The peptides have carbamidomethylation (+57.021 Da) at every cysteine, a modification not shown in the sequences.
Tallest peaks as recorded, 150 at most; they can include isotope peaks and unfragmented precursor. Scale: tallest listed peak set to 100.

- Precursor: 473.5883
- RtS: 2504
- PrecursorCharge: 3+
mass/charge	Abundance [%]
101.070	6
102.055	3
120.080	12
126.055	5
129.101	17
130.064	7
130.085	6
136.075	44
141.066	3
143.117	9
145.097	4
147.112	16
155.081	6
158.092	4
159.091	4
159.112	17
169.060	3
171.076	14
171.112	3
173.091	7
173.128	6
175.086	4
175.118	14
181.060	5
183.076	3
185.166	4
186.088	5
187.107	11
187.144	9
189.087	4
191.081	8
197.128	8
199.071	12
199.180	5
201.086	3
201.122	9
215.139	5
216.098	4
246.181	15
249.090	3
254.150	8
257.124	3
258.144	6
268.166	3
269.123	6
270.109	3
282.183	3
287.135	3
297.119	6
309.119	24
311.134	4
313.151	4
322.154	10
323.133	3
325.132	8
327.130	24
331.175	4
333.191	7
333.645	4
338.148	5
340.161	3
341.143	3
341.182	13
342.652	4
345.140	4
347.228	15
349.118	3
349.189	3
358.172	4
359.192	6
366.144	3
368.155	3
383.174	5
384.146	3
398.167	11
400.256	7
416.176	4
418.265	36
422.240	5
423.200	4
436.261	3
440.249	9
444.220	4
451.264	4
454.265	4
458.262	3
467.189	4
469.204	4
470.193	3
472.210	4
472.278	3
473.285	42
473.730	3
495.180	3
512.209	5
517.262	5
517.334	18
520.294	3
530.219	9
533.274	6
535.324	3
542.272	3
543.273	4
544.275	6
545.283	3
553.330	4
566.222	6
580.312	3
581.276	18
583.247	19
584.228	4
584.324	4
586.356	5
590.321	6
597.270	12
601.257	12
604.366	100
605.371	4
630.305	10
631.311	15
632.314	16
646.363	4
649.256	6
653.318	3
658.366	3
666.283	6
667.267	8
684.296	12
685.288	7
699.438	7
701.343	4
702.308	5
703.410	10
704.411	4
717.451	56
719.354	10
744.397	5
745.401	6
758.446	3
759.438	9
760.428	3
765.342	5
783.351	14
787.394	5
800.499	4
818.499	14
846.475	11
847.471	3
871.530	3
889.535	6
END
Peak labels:
* 147.11 = y1 +K
* 246.18 = y2 +V
* 347.23 = y3 +T
* 418.27 = y4 +A
* 517.33 = y5 +V
* 604.37 = y6 +S
* 717.45 = y7 +L
* 818.50 = y8 +T
* 889.54 = y9 +A
* 345.14 = b3 +ESQ
* 416.18 = b4 +A
* 530.22 = b5 +N
* 601.26 = b6 +A
* 702.31 = b7 +T
* 129.10 = y1-H2O
* 130.09 = y1-NH3
* 400.26 = y4-H2O
* 201.12 = y4-NH3^2+
* 586.36 = y6-H2O
* 699.44 = y7-H2O
* 871.53 = y9-H2O
* 436.26 = y9-H2O^2+
* 199.07 = b2-H2O
* 327.13 = b3-H2O
* 398.17 = b4-H2O
* 512.21 = b5-H2O
* 583.25 = b6-H2O
* 584.23 = b6-NH3
* 684.30 = b7-H2O
* 102.06 = a1
* 189.09 = a2
* 143.12 = internal-VA-CO
* 145.10 = internal-AT-CO
* 155.08 = internal-AT-H2O
* 158.09 = internal-AN-CO
* 159.11 = internal-SV-CO
* 171.11 = internal-VA
* 173.09 = internal-AT
* 186.09 = internal-AN
* 187.11 = internal-SV
* 187.14 = internal-TL-CO
* 197.13 = internal-TL-H2O
* 215.14 = internal-TL
* 216.10 = internal-SQ
* 257.12 = internal-ANA
* 258.14 = internal-SVA
* 269.12 = internal-SQA-H2O
* 287.14 = internal-SQA
* 358.17 = internal-ANAT
* 359.19 = internal-SVAT
* 101.07 = Imm-Q
* 605.37 = y6 13C
Top hit: ESQANATLSVATVK
P(correct): 0.99
Modified residues: none | Calculated mass: 1417.7413 Da | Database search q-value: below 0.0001

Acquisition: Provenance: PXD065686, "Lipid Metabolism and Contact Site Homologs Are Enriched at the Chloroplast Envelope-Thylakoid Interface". The sample was prepared from Lathyrus oleraceus. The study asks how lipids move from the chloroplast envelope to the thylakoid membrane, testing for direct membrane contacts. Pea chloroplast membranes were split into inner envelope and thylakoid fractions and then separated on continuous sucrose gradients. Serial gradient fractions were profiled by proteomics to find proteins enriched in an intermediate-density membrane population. Experimental condition: material: chloroplast membrane fraction; extract: sucrose gradient membrane fraction, in-gel tryptic digest. Protein digestion was performed with trypsin. Data acquired on Orbitrap Eclipse.